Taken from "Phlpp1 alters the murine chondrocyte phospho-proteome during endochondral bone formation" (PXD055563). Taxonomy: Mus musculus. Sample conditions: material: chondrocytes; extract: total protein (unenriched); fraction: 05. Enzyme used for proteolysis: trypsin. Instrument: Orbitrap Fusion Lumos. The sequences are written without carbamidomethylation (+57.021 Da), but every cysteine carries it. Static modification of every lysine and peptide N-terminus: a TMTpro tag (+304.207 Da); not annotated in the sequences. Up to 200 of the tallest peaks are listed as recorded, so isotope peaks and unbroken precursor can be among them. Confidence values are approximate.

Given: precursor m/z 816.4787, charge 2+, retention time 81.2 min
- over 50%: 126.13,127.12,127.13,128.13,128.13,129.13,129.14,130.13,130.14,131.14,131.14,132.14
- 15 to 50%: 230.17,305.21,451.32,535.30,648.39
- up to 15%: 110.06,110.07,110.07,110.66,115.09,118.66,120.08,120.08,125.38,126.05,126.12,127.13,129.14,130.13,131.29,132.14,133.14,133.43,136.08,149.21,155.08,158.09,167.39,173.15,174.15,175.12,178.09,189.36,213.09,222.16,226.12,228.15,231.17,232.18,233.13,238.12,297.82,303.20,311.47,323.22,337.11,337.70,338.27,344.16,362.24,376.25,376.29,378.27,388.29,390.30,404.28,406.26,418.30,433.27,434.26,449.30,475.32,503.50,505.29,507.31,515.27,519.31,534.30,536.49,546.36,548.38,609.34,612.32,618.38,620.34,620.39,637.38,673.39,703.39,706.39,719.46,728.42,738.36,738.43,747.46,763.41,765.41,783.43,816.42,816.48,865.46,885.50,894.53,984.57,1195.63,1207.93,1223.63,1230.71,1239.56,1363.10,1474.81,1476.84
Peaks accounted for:
- 129.13: tag reporter
- 130.14: tag reporter
- 128.13: tag reporter
- 128.13: tag reporter
- 131.14: tag reporter
- 131.14: tag reporter
- 129.14: tag reporter
- 127.12: tag reporter
- 130.13: tag reporter
- 132.14: tag reporter
- 127.13: tag reporter
- 126.13: tag reporter
- 535.30: b2
- 451.32: y1
- 305.21: intact tag
- 648.39: b3
- 747.46: b4
- 406.26: b1
- 738.43: y4
- 620.39: a3
- 637.38: y3
- 885.50: y5
- 120.08: Imm-F
- 894.53: b5
- 984.57: y6
- 816.48: prec^2+
- 127.13: tag reporter
- 132.14: tag reporter
- 130.13: tag reporter
- 378.27: a1
- 507.31: a2
- 129.14: tag reporter
- 126.12: tag reporter
- 133.14: tag reporter
- 719.46: a4
Assignment: TEIVFTGEK
Match probability: 0.99
Mods: only the fixed ones
Monoisotopic mass: 1630.9427 Da
Error: +0.1 ppm
Share of listed intensity explained: 78%
Bonds covered: 7 of 8
Protein: Vigilin (Hdlbp, Q8VDJ3)